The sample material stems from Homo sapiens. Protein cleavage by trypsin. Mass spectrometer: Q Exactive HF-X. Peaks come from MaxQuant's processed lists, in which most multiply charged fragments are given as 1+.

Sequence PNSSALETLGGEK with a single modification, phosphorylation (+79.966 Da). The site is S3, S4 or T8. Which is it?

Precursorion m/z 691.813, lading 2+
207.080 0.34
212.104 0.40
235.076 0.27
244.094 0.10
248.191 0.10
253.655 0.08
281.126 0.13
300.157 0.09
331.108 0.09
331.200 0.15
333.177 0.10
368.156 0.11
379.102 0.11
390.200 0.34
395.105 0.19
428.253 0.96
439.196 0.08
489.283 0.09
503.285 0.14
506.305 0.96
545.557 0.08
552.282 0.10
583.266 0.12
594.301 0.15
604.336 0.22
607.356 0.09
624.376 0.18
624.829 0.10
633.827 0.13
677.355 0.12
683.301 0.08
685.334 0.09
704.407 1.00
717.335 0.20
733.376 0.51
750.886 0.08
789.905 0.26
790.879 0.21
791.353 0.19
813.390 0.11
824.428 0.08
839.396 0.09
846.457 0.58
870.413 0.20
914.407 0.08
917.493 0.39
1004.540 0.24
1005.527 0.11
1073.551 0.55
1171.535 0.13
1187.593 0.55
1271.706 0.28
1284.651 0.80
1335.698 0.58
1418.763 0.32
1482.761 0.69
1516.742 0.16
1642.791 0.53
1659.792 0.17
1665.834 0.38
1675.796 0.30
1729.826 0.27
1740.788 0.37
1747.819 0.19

Compatible with b3 at 379.102 and y10 at 1004.540: S3. Not compatible: S4. y7 at 733.376, y8 at 846.457 and y9 at 917.493 will fit S3 but will not fit T8. Position of the modification: S3. Written out: PNS[Phospho]SALETLGGEK.

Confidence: high, 95%
Peak assignments: 333.177 y3, 390.200 y4, 503.285 y5, 604.336 y6, 733.376 y7, 846.457 y8, 917.493 y9, 1004.540 y10, 1171.535 y11, 212.104 b2, 379.102 b3, 1073.551 y11-H3PO4, 1187.593 y12-H3PO4, 594.301 y12-H3PO4^2+, 281.126 b3-H3PO4, 368.156 b4-H3PO4, 439.196 b5-H3PO4, 552.282 b6-H3PO4, 683.301 precursor-NH3^2+, 244.094 int(GGE)